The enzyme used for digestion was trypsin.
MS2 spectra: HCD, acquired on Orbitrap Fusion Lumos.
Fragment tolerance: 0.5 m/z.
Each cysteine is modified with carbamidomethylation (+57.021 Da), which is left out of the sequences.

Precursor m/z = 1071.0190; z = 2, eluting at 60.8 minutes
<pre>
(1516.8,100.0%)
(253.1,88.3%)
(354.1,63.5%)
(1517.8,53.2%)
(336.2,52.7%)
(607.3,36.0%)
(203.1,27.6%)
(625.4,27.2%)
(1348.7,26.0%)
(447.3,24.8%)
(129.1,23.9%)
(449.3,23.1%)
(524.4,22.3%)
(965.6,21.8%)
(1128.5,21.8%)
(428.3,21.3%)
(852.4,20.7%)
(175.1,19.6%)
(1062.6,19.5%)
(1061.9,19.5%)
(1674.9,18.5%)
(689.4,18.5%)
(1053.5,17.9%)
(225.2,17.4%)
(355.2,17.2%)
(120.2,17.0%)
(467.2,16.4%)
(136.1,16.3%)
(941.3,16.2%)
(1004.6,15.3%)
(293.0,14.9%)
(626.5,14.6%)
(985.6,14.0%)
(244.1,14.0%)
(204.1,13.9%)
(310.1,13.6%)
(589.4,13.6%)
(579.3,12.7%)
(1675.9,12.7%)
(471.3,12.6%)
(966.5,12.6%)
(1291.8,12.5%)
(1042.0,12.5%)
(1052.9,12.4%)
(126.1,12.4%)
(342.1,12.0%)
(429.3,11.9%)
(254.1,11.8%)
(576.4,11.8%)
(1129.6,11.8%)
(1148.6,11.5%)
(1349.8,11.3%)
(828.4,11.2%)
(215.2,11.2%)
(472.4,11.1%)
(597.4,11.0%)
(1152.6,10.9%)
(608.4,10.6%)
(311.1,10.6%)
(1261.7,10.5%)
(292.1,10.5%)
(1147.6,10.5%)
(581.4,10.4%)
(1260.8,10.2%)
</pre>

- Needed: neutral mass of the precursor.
  The expression (m/z − 1.00728) × 2 evaluates to 2140.023 Da.

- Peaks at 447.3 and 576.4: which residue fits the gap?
  The distance between the peaks is 129.1, which fits the residue mass of glutamate (E), 129.0.

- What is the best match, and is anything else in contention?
  DHTLGTPAGYYLYLEASGGR (prob. 0.99)

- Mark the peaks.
  1516.8 (y14), 253.1 (b2), 354.1 (b3), 1517.8 (y14 isotope), 336.2 (b3-18), 607.3 (b6-18), 625.4 (b6), 1348.7 (y12), 447.3 (y5), 449.3 (b4-18), 524.4 (b5), 965.6 (y9), 1128.5 (y10), 852.4 (y8), 175.1 (y1), 1061.9 (p-18^2+), 1674.9 (y16), 689.4 (y7), 225.2 (a2), 355.2 (b3 isotope), 467.2 (b4), 136.1 (imm Y), 626.5 (b6 isotope), 985.6 (a10), 1675.9 (y16 isotope), 966.5 (y9 isotope), 1291.8 (y11), 576.4 (y6), 1129.6 (y10 isotope), 1349.8 (y12 isotope), 215.2 (y2-17), 597.4 (a6), 608.4 (b6-18 isotope), 1261.7 (a12)

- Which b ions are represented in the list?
  b2, b3, b4, b5 and b6.

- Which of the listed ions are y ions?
  y1, y5, y6, y7, y8, y9, y10, y11, y12, y14 and y16.